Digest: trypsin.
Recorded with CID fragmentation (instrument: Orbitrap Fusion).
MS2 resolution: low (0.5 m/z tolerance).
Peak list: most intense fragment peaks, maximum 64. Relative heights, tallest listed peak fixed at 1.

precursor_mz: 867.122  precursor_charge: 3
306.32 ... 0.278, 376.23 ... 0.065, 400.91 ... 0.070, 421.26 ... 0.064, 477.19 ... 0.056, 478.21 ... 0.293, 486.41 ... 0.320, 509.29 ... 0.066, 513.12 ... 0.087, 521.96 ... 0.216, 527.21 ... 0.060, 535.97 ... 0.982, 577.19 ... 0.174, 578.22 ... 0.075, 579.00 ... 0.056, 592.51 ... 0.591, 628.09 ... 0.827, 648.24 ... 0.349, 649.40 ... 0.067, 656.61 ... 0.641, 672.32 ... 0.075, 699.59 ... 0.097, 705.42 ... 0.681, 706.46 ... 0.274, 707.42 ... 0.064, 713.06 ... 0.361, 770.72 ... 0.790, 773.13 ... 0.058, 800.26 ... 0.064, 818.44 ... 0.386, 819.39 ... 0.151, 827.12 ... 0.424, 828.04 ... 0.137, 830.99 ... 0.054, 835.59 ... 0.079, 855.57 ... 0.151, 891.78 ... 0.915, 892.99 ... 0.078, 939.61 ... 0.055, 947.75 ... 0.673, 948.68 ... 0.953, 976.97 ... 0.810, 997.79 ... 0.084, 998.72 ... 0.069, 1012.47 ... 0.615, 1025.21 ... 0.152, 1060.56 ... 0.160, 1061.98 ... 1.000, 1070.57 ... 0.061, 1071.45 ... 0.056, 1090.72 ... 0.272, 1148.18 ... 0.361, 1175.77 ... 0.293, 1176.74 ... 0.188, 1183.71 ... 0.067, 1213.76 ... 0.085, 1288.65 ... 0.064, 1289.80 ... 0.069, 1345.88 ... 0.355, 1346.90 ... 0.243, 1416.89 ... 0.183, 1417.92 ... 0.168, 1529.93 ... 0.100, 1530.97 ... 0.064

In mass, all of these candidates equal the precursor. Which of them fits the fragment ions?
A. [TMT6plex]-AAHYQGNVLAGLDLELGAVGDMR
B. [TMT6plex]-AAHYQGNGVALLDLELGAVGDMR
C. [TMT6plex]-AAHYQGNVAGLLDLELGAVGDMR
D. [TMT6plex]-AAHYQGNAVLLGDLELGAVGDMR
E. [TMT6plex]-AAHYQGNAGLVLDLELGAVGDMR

A fits best. Ion matches (b and y): 32 for A, 24 for B, 27 for C, 25 for D and 25 for E.

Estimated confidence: near certain
Marked peaks:
ion	m/z
y(2)	306.32
y(3)	421.26
y(4)	478.21
b(7) 2+	486.41
b(3)	509.29
b(8) 2+	535.97
y(5)	577.19
y(5) M+1	578.22
b(9) 2+	592.51
b(10) 2+	628.09
y(6)	648.24
y(6) M+1	649.40
b(11) 2+	656.61
b(4)	672.32
y(7)	705.42
y(7) M+1	706.46
b(12) 2+	713.06
b(13) 2+	770.72
y(8)	818.44
y(8) M+1	819.39
b(14) 2+	827.12
b(15) 2+	891.78
y(9)	947.75
b(17) 2+	976.97
b(18) 2+	1012.47
y(10)	1060.56
b(19) 2+	1061.98
b(8)	1070.57
y(11)	1175.77
y(11) M+1	1176.74
b(9)	1183.71
y(12)	1288.65
y(13)	1345.88
y(13) M+1	1346.90
y(14)	1416.89
y(14) M+1	1417.92
y(15)	1529.93
y(15) M+1	1530.97